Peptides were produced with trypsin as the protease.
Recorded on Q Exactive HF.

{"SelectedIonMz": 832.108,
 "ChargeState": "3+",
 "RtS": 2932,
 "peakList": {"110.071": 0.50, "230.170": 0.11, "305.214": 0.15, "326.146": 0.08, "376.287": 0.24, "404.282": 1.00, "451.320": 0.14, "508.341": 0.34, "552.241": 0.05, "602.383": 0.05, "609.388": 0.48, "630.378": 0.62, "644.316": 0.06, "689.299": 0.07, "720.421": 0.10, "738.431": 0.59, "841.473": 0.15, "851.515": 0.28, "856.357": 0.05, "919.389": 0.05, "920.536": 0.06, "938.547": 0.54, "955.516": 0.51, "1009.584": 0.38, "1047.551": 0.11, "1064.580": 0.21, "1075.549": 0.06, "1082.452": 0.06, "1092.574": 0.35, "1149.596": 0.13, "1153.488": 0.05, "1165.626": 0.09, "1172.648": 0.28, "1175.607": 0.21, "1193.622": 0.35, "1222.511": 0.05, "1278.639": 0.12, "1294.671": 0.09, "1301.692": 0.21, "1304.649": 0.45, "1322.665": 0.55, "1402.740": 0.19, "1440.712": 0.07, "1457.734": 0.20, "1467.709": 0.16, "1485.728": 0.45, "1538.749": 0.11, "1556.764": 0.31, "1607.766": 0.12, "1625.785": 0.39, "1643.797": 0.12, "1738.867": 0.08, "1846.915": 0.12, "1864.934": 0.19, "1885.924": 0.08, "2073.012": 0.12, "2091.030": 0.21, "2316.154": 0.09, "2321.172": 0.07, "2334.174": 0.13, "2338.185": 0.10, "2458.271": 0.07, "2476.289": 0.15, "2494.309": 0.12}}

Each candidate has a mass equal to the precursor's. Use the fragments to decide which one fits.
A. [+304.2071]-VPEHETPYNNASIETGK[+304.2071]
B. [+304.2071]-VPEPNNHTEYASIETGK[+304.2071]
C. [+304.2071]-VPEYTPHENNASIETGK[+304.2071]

Answer: B ([+304.2071]-VPEPNNHTEYASIETGK[+304.2071]).

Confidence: 99%
Fragment matches: 451.320 = y1 | 508.341 = y2 | 609.388 = y3 | 738.431 = y4 | 851.515 = y5 | 938.547 = y6 | 1009.584 = y7 | 1172.648 = y8 | 1301.692 = y9 | 1402.740 = y10 | 1864.934 = y14 | 2091.030 = y16 | 404.282 = b1 | 630.378 = b3 | 841.473 = b5 | 955.516 = b6 | 1092.574 = b7 | 1193.622 = b8 | 1322.665 = b9 | 1485.728 = b10 | 1556.764 = b11 | 1643.797 = b12 | 1885.924 = b14 | 720.421 = y4-H2O | 920.536 = y6-H2O | 1846.915 = y14-H2O | 2073.012 = y16-H2O | 1075.549 = b7-NH3 | 1175.607 = b8-H2O | 1304.649 = b9-H2O | 1467.709 = b10-H2O | 1538.749 = b11-H2O | 1625.785 = b12-H2O | 1738.867 = b13-H2O | 376.287 = a1 | 602.383 = a3 | 1064.580 = a7 | 1165.626 = a8 | 1294.671 = a9 | 1457.734 = a10 | 2494.309 = p | 326.146 = int. PNN | 552.241 = int. PEPNN | 689.299 = int. PEPNNH | 110.071 = imm. H | 305.214 = tag ion